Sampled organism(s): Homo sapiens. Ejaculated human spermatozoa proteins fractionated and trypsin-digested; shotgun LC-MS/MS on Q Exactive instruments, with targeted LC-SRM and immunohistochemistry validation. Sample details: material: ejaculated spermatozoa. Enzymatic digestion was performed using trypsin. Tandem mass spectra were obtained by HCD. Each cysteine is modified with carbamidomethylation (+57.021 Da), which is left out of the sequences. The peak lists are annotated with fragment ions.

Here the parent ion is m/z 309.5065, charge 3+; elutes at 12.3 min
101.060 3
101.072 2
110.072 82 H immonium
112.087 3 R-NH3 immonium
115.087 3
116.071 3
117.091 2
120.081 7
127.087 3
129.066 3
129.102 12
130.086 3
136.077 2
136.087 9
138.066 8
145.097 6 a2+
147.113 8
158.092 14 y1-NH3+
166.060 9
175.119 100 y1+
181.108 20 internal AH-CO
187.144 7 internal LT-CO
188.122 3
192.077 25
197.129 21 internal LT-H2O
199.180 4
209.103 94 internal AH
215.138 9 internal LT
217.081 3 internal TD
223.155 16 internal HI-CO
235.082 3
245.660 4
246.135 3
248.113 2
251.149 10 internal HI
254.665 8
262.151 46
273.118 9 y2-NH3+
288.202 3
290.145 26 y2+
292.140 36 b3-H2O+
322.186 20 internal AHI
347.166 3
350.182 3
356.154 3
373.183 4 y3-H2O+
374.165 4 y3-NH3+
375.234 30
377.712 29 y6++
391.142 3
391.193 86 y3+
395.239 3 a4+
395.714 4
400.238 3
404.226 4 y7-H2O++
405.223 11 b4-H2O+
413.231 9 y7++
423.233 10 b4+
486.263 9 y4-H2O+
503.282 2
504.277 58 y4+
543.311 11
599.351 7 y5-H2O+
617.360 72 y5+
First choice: TAHILTDR
Match confidence: secure
Next best: none found
PTMs: none; Matched intensity: 77%; Bonds covered: 7 of 7; Neutral mass: 925.498 Da